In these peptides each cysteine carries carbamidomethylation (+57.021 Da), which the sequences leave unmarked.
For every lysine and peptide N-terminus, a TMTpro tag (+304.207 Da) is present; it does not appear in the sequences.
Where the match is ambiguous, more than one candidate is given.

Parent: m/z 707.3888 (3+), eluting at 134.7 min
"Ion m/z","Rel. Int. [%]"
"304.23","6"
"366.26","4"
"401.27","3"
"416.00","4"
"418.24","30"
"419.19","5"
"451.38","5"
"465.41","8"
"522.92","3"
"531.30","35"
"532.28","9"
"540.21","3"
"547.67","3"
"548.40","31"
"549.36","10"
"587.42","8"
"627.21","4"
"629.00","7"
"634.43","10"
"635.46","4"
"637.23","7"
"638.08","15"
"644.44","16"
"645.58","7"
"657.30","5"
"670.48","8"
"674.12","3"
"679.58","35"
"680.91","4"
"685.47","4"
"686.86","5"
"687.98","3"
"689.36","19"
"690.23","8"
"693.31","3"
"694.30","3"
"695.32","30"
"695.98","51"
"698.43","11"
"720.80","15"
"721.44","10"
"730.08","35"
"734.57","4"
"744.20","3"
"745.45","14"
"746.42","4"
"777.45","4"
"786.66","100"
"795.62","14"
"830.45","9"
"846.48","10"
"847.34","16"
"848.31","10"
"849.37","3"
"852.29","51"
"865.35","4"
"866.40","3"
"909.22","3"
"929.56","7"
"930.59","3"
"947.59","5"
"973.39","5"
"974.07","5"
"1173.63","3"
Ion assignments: y2 = 304.23, y3 = 418.24, y4 = 531.30, y5 = 644.44, y6 = 745.45, y7 = 846.48, y8 = 947.59, y12^2 = 695.32, b3 = 634.43, b5 = 830.45, b6 = 929.56, b8 = 1173.63, b9^2 = 638.08, b12^2 = 795.62, b13^2 = 852.29, b14^2 = 909.22, y3-NH3 = 401.27, b10-H2O^2 = 679.58, b11-H2O^2 = 730.08, b12-H2O^2 = 786.66, b8^2 or y10-H2O^2 = 587.42, y3 M+1 = 419.19, y4 M+1 = 532.28, b3 M+1 = 635.46, y5 M+1 = 645.58, y6 M+1 = 746.42, b6 M+1 = 930.59
Peptide: SELPVVDETTTLLNER
Certainty: firm, 99%
Theoretical neutral mass: 2119.1333 Da | Matched intensity: 61% | Backbone bonds with an ion: 11 of 15 | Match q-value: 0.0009 | Precursor neutral mass: 2119.145 Da

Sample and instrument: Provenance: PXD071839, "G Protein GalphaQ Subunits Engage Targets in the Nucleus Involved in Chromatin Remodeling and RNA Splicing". The sample was obtained from Homo sapiens. Sample conditions: strain: HEK293A; material: cells; extract: streptavidin pulldown of biotinylated proteins; multiplexed conditions: Galphaq(Q209L)-TurboID, Galphaq(wild type)-TurboID, TurboID-CaaX control. Enzyme used for proteolysis: trypsin. Instrument used: Orbitrap Fusion. Fragmentation used: CID. Fragment tolerance: 0.5 m/z.